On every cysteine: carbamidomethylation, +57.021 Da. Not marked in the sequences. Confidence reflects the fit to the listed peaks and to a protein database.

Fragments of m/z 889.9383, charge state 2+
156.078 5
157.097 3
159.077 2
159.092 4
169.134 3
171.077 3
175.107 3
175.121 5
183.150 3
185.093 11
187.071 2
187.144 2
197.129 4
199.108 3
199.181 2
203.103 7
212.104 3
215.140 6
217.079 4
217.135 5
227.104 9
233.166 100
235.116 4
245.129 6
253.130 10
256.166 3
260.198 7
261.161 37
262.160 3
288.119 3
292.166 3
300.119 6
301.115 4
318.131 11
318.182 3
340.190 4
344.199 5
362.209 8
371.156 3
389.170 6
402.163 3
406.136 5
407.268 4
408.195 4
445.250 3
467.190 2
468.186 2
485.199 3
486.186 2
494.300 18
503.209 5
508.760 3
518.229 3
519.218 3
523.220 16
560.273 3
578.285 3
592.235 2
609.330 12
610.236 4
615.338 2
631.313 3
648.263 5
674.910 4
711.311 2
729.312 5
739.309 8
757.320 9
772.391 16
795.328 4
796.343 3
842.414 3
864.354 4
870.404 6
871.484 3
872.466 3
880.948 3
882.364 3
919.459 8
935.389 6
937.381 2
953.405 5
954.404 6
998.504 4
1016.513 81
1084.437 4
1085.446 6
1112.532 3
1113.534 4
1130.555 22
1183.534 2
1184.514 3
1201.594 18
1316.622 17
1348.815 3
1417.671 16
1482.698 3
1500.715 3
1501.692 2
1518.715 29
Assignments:
260.198	y2
407.268	y3
494.300	y4
609.330	y5
772.391	y6
919.459	y7
1016.513	y8
508.760	y8(2+)
1130.555	y9
1201.594	y10
1316.622	y11
1417.671	y12
1518.715	y13
261.161	b2
362.209	b3
578.285	b5
998.504	y8-H2O
1113.534	y9-NH3
1500.715	y13-H2O
344.199	b3-H2O
445.250	b4-H2O
560.273	b5-H2O
631.313	b6-H2O
842.414	b8-H2O
233.166	a2
159.077	int(DA-CO)
175.107	int(TT-CO)
185.093	int(TT-H2O)
187.071	int(DA)
187.144	int(IT-CO)
197.129	int(IT-H2O)
203.103	int(TT)
212.104	int(NP)
215.140	int(IT)
217.135	int(PF-CO)
245.129	int(PF)
288.119	int(TDA)
300.119	int(TTD-H2O)
301.115	int(DAN)
318.131	int(TTD)
389.170	int(TTDA)
402.163	int(TDAN)
408.195	int(PFY)
523.220	int(PFYD)
757.320	int(PFYDSF)
Rank 1: FITTDANPFYDSFIK
Posterior probability: 0.99
PTMs: none
Monoisotopic mass: 1777.8563 Da
Mass error: +3.2 ppm
Explained intensity: 72%
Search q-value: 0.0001
Species: Bombyx mori
Neutral mass: 1777.862 Da
Order not fixed by the main ion series: F1-I2, I14-K15

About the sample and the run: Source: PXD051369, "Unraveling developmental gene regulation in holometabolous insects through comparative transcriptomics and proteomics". Taxon: Bombyx mori. Experimental condition: material: whole animal; time: pupa, day 3 post-pupation; stage: pupa. Peptides were produced with trypsin as the protease. Instrument = Orbitrap Exploris 480; fragmentation = HCD.